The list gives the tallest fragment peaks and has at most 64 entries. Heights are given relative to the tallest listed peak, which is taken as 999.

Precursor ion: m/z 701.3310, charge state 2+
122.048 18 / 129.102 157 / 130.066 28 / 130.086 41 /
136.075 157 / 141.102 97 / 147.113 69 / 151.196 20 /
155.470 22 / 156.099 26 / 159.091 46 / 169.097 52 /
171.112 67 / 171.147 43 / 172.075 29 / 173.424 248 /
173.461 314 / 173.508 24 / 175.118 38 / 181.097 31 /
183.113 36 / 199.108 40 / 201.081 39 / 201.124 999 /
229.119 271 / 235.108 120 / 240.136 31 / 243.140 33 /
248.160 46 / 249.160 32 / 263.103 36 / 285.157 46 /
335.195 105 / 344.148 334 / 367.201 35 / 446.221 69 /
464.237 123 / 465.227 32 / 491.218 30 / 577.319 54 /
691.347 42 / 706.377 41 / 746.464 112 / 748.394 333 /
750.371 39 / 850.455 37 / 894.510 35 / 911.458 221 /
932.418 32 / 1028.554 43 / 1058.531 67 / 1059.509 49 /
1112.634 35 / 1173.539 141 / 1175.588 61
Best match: DIDFYGNIESTK
Confidence: almost certain, 99%
Mods: none
Precursor error: +1.0 ppm
Intensity explained: 64%
Bond coverage: 9 of 11
Measured neutral mass: 1400.647 Da
Stretches of unproven order: D1-I2, G6-N7
Fragment ions:
  129.102 y1-18
  130.086 y1-17
  136.075 Imm-Y
  147.113 y1
  201.124 a2
  229.119 b2
  235.108 int(DF-28)
  248.160 y2
  263.103 int(DF)
  285.157 int(GNI)
  335.195 y3
  344.148 b3
  446.221 y4-18
  464.237 y4
  491.218 b4
  577.319 y5
  748.394 y7
  911.458 y8
  1058.531 y9
  1173.539 y10

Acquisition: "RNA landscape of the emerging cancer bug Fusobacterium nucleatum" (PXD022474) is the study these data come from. Taxon: Fusobacterium nucleatum subsp. nucleatum ATCC 23726. Sample conditions: strain: ATCC 23726. The protease used was trypsin. Tandem mass spectra were obtained on Orbitrap Fusion by means of HCD fragmentation.